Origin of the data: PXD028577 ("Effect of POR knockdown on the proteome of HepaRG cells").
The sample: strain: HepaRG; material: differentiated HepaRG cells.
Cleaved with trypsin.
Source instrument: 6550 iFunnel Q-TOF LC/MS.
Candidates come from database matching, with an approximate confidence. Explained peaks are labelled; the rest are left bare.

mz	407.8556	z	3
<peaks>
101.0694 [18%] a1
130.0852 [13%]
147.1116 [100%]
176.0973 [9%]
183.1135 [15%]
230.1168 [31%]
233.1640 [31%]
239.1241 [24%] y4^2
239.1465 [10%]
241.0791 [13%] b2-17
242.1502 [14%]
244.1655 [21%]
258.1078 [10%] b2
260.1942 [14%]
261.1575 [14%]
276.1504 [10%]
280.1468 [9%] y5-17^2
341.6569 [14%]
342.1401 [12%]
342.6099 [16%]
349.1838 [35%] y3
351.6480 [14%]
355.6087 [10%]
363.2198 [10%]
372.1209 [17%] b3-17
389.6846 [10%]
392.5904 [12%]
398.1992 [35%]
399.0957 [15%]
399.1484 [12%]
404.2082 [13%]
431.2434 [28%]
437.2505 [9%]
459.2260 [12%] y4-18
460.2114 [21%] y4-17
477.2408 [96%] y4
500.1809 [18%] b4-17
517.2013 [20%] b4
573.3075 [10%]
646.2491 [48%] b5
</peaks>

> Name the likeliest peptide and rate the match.
QEMQEVQSSR (confidence 99%)

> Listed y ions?
y3 and y4.

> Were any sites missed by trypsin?
Missed sites: 0.

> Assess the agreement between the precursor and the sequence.
Error in ppm: -0.5 (calculated m/z 407.8558).

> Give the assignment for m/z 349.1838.
The signal at m/z 349.1838 is annotated y3: the last 3 residues (SSR), charge 1+.